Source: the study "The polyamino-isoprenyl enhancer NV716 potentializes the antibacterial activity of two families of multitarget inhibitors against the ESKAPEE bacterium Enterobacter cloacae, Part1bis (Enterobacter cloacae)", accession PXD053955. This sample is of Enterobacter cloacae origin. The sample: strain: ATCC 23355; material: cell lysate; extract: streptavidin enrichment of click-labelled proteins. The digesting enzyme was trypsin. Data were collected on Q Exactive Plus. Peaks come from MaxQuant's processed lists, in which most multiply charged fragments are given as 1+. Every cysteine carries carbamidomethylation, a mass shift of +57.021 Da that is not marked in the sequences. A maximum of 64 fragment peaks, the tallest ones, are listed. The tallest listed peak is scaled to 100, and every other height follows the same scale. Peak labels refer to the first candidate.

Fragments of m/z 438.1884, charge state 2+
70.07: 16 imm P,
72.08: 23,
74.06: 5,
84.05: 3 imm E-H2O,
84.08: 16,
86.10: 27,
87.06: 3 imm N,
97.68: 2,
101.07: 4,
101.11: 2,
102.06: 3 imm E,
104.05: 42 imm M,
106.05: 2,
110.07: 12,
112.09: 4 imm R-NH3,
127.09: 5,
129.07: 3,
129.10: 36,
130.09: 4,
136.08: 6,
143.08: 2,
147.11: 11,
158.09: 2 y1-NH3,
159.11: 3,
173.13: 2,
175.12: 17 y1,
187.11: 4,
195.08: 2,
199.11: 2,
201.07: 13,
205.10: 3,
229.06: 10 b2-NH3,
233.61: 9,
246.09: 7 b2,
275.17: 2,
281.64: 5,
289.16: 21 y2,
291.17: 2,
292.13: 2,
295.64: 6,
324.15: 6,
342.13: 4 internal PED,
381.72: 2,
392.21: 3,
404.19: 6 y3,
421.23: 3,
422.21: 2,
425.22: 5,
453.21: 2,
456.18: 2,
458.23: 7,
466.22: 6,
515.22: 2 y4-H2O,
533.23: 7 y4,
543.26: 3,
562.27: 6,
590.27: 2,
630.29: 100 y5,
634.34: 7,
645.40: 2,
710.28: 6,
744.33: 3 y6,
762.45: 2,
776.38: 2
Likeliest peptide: MNPEDNR
Match confidence: 99%
PTMs: none
Elemental formula: C33H54N12O14S
Calculated mass: 874.3603 Da
Error: +2.2 ppm
Backbone bonds with an ion: 6 of 6
Protein match: Formate dehydrogenase iron-sulfur subunit (fdxH, A0A0A6H6W5)
Residues: 150-156
Protein's organism: Enterobacter cloacae
Precursor neutral mass: 874.362 Da